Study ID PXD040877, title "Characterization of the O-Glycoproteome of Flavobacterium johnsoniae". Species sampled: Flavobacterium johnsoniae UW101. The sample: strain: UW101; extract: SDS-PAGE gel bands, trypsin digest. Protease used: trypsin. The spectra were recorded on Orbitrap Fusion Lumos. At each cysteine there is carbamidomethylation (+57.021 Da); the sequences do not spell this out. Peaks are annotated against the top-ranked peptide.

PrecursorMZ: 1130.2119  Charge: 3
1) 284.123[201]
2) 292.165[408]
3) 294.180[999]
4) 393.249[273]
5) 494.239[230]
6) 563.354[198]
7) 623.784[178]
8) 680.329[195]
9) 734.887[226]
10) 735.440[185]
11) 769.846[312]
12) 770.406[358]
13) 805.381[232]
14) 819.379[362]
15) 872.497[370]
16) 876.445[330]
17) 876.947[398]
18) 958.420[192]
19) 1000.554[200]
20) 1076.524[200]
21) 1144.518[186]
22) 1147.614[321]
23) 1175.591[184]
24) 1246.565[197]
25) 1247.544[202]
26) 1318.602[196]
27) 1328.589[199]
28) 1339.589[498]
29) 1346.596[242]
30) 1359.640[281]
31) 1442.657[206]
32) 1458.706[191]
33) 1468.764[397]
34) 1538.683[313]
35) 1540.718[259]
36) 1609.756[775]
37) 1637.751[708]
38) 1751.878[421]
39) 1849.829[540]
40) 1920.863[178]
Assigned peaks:
int(PDA) 284.123
b2 292.165
y2 294.180
y3 393.249
b3 494.239
y5 563.354
y13^2 734.887
y7 735.440
b14^2 769.846
y14^2 770.406
b15^2 819.379
y8 872.497
y16^2 876.445
y16^2 13C 876.947
y9 1000.554
y10 1147.614
b24-18^2 1318.602
b11 1339.589
y13 1468.764
b14 1538.683
y29-17^2 1540.718
a15 1609.756
b15 1637.751
y16 1751.878
b17 1849.829
b18 1920.863
Proposed sequence: YKW[+15.9949]SVSGDREDAAGVPDAPSHFQHTAGLVFK (0.90)
Mods: oxidation on W3 | Molecular formula: C152H222N42O47 | Bond coverage: 14 of 30 | Protein: OmpA/MotB domain protein (Fjoh_0697, A5FM39) | Position in protein: 185-215 | Organism: Flavobacterium johnsoniae | Observed mass: 3387.614 Da | Residues the ladder does not order: Y1-K2, S4-D11, A12-G14, P16-D17, P19-H21, T25-A26, G27-L28, F30-K31